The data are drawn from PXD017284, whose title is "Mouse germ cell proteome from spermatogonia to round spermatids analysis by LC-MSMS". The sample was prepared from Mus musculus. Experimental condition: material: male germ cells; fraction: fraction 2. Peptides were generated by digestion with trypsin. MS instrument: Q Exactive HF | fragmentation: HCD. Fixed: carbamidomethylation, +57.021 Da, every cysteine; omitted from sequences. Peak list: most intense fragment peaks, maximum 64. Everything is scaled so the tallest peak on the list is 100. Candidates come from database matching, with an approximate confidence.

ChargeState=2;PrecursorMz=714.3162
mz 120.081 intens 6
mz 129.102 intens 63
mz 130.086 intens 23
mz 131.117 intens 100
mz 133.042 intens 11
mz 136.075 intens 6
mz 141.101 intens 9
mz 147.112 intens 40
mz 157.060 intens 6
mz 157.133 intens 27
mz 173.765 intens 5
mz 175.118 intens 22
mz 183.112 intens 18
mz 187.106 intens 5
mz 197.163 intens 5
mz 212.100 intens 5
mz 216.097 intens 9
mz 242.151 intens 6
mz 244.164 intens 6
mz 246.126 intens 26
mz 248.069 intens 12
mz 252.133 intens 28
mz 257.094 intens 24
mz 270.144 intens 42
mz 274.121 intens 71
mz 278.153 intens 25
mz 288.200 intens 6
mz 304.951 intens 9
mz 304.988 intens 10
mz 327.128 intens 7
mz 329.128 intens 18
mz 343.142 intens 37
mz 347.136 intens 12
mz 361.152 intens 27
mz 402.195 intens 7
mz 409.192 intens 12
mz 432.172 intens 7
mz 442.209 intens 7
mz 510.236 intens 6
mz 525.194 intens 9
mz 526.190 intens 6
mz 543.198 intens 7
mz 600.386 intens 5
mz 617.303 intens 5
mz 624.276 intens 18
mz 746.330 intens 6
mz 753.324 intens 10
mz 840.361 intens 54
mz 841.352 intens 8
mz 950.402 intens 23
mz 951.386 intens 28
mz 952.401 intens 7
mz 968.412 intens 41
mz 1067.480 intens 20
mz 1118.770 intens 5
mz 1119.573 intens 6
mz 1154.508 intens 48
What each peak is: y1 (147.112), y2 (278.153), y3 (409.192), y4 (510.236), y5 (624.276), y6 (753.324), y7 (840.361), y8 (968.412), y9 (1067.480), y10 (1154.508), b2 (274.121), b3 (361.152), y1-H2O (129.102), y1-NH3 (130.086), y8-H2O (950.402), y8-NH3 (951.386), b3-H2O (343.142), b4-H2O (442.209), a2 (246.126), int SV (187.106), int QS (216.097), int CS (248.069), int CSV-H2O (329.128), int CSV (347.136), int SVQS (402.195), int SENT (432.172), immonium C(cam) (133.042)
Proposed peptide: LCSVQSENTMMK (99%)
Theoretical neutral mass: 1426.6255 Da | Precursor mass error: -5.3 ppm | Share of listed intensity explained: 62% | Measured neutral mass: 1426.618 Da